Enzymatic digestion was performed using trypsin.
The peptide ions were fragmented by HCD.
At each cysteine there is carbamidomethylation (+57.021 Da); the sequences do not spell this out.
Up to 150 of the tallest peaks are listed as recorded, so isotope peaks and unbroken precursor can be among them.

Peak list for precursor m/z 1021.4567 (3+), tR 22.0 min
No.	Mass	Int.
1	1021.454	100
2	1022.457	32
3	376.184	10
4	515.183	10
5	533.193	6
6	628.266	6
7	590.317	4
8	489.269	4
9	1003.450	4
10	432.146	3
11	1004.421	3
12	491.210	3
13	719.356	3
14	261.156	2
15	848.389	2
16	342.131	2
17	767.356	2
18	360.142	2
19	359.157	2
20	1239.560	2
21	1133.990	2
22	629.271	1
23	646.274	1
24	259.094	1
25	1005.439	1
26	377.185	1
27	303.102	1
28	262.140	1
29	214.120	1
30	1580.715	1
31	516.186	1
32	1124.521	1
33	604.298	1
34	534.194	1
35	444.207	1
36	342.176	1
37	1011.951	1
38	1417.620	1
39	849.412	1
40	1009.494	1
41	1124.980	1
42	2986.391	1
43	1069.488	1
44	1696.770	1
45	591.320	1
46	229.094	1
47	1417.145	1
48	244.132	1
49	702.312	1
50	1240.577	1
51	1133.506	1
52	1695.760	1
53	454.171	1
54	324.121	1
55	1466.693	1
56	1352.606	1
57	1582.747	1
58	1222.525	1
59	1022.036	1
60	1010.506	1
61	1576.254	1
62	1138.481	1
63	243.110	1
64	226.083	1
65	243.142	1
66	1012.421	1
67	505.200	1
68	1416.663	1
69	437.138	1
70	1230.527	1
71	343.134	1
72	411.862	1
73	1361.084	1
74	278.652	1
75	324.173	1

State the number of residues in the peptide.
The peptide is 26 residues long.

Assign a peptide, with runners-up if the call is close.
NVQNNNIENNNVDNNIDDNKYIDDNK
Match confidence: probable

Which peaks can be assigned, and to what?
261.156 is y2; 376.184 is y3; 491.210 is y4; 604.298 is y5; 767.356 is y6; 1009.494 is y8; 1124.521 is y9; 1239.560 is y10; 1352.606 is y11; 1466.693 is y12; 1580.715 is y13; 1695.760 is y14; 848.389 is y14++; 1011.951 is y17++; 1133.506 is y19++; 1361.084 is y23++; 214.120 is b2; 342.176 is b3; 244.132 is y2-NH3; 359.157 is y3-NH3; 1222.525 is y10-NH3; 1003.450 is y17-NH3++; 1124.980 is y19-NH3++; 343.134 is internal-NNN; 377.185 is y3 13C; 1010.506 is y8 13C; 1696.770 is y14 13C

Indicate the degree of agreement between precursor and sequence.
theoretical_mz=1021.4609; error=-4.1 ppm.

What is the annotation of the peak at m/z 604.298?
m/z 604.298, ion y5, the last 5 residues (IDDNK), charge 1+.